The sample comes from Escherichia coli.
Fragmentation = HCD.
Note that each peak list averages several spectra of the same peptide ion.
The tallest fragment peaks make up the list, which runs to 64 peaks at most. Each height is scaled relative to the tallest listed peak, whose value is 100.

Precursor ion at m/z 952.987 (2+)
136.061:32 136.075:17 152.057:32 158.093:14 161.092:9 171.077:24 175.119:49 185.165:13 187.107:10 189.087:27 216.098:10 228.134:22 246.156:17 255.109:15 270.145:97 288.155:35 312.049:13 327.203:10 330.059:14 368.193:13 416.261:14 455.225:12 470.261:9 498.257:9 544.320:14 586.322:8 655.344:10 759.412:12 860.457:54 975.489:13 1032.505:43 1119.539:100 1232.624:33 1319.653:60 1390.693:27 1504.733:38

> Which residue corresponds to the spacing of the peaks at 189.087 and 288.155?
The difference is 99.068, which corresponds to valine (V), residue mass 99.068.

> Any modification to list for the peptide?
Negative.

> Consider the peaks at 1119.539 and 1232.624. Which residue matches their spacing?
The spacing of 113.085 matches leucine or isoleucine (L/I), whose residue mass is 113.084.

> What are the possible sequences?
TSVINASISGDTSQQGLAR
Posterior probability: 99%

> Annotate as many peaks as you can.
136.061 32 unassigned
136.075 17 unassigned
152.057 32 unassigned
158.093 14 y1-NH3
161.092 9 a2
171.077 24 b2-H2O
175.119 49 y1
185.165 13 unassigned
187.107 10 int(SV)
189.087 27 b2
216.098 10 int(SQ)
228.134 22 int(IN)
246.156 17 y2
255.109 15 unassigned
270.145 97 b3-H2O
288.155 35 b3
312.049 13 unassigned
327.203 10 int(VIN)
330.059 14 unassigned
368.193 13 unassigned
416.261 14 y4
455.225 12 unassigned
470.261 9 unassigned
498.257 9 b5-NH3
544.320 14 y5
586.322 8 b6
655.344 10 b7-H2O
759.412 12 y7
860.457 54 y8
975.489 13 y9
1032.505 43 y10
1119.539 100 y11
1232.624 33 y12
1319.653 60 y13
1390.693 27 y14
1504.733 38 y15